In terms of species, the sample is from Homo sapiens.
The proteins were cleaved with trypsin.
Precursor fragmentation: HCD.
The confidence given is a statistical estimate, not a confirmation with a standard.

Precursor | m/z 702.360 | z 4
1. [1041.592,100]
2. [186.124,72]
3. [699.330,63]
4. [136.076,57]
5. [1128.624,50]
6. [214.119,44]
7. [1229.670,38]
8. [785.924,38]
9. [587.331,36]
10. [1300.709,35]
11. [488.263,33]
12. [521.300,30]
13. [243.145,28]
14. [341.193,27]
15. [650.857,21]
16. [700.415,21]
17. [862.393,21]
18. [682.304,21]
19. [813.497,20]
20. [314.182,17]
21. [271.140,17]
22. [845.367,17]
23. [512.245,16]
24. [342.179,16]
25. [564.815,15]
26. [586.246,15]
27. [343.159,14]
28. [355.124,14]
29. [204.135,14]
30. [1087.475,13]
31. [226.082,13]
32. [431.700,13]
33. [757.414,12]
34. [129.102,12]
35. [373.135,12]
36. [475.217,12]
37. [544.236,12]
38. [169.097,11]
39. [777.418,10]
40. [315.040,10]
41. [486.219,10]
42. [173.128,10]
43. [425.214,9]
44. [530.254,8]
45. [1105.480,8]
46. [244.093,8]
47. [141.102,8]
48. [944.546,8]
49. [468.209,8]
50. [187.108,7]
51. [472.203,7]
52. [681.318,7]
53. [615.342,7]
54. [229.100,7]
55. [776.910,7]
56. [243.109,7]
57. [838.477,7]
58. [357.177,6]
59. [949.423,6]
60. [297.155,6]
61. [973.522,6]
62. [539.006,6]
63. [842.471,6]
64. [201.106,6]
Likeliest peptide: NVEENLYSSSLGGGVATSPMLIVFHGK (high, 99%)
Modified residues: none
Chemical formula: C124H196N32O40S
Calculated monoisotopic mass: 2805.4007 Da
Bond coverage: 21 of 26
From protein: Glycosyltransferase 8 domain-containing protein 2 (GLT8D2, Q9H1C3)
Location: 254-280
Protein's organism: Homo sapiens
Neutral mass: 2805.411 Da
Order not shown by the fragments: N1-V2, G13-V15, G26-K27
Fragment ions: 204.135 is y2, 341.193 is y3, 488.263 is y4, 587.331 is y5, 700.415 is y6, 813.497 is y7, 944.546 is y8, 1041.592 is y9, 521.300 is y9 2+, 1128.624 is y10, 564.815 is y10 2+, 1229.670 is y11, 615.342 is y11 2+, 1300.709 is y12, 650.857 is y12 2+, 757.414 is y15 2+, 785.924 is y16 2+, 842.471 is y17 2+, 214.119 is b2, 343.159 is b3, 472.203 is b4, 586.246 is b5, 699.330 is b6, 862.393 is b7, 949.423 is b8, 129.102 is y1-H2O, 187.108 is y2-NH3, 777.418 is y16-NH3 2+, 681.318 is b6-H2O, 682.304 is b6-NH3, 845.367 is b7-NH3, 1105.480 is b10-H2O, 186.124 is a2, 201.106 is int. PM-CO, 226.082 is int. EN-H2O, 229.100 is int. PM, 244.093 is int. EN, 271.140 is int. GGGV, 355.124 is int. EEN-H2O, 357.177 is int. ENL, 373.135 is int. EEN, 486.219 is int. EENL, 136.076 is Imm-Y